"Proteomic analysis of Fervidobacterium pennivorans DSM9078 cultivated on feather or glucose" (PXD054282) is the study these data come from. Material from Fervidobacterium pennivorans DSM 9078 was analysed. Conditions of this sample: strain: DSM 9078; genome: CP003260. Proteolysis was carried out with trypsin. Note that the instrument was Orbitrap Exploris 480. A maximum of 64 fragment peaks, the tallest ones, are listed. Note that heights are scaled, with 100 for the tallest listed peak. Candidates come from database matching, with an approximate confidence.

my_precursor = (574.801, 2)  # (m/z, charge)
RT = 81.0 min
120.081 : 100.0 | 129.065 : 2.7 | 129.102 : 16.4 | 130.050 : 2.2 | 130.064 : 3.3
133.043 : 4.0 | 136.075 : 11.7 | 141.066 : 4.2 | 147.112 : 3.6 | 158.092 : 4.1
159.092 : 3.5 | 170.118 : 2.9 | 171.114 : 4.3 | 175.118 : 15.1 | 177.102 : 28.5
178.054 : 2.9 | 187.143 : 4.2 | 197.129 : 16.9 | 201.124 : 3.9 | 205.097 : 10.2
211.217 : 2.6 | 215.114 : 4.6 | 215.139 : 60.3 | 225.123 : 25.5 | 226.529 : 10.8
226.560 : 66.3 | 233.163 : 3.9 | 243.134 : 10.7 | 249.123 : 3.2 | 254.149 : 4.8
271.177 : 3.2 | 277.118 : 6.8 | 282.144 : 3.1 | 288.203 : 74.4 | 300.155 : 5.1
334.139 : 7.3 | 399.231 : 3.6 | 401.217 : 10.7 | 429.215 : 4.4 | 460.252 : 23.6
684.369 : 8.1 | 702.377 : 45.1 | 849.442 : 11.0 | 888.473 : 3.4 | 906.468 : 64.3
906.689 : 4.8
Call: ELGFELGDLR
Probability correct: 0.50
Also possible: ELGFEIGDLR (0.50)
The I/L forms fit the peaks equally well.
Measured neutral mass: 1147.587 Da
Marked peaks (best match): F immonium 120.08 | y1-NH3 158.09 | internal LG 171.11 | y1 175.12 | internal GF-CO 177.10 | internal GF 205.10 | a2 215.14 | b2-H2O 225.12 | b2 243.13 | internal FE-CO 249.12 | y2-NH3 271.18 | internal FE 277.12 | b3-H2O 282.14 | y2 288.20 | b3 300.16 | internal GFE 334.14 | b4-H2O 429.22 | y4 460.25 | y6-H2O 684.37 | y6 702.38 | y7 849.44 | y8 906.47